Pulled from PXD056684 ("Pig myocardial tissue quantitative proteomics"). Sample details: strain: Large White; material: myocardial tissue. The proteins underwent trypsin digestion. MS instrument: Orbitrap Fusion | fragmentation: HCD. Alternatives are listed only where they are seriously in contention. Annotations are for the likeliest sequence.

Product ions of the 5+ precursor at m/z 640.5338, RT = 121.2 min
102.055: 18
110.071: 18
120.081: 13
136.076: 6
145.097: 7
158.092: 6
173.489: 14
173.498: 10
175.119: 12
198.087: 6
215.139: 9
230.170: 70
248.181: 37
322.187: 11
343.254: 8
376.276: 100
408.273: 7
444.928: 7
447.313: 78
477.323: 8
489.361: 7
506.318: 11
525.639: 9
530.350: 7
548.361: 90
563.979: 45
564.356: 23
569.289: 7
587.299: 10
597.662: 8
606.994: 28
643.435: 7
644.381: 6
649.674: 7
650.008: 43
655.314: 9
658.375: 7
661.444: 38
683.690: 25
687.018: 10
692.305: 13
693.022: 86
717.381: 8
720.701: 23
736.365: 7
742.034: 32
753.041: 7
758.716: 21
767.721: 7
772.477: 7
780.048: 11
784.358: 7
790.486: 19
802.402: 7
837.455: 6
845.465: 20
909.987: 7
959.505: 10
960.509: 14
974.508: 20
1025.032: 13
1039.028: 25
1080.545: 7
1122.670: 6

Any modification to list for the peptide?
Yes. The peptide carries the following: a TMT 6/10/11-plex tag on the N-terminus, a TMT 6/10/11-plex tag on K2, oxidation on M14 and a TMT 6/10/11-plex tag on K21.

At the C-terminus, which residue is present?
K = lysine.

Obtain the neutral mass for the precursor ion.
Neutral mass = 5 × (m/z − 1.00728) = 3197.633 Da.

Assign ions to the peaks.
376.276,y1+
548.361,y3+
693.022,b13+++
447.313,y2+
230.170,tag ion
563.979,b10+++
650.008,b12+++
661.444,y4+
742.034,b14+++
606.994,b11+++
1039.028,b13++
974.508,b12++
845.465,b10++
790.486,y5+
102.055,immonium E
780.048,b15+++
215.139,int. LT
525.639,b9+++
408.273,b3++
658.375,b7-NH3++
444.928,b7+++
530.350,y3-H2O+
643.435,y4-H2O+
909.987,b11++
772.477,y5-H2O+

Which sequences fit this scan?
[TMT6plex]-VK[TMT6plex]EMTERLEDEEEM[Oxidation]NAELTAK[TMT6plex] (very high)

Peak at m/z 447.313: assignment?
m/z 447.313 is identified as y2+, representing the last 2 residues (AK), charge 1+.

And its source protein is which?
Myosin-7 (MYH7, P79293), residues 919 to 939; it is shared, with other genes numbering 18.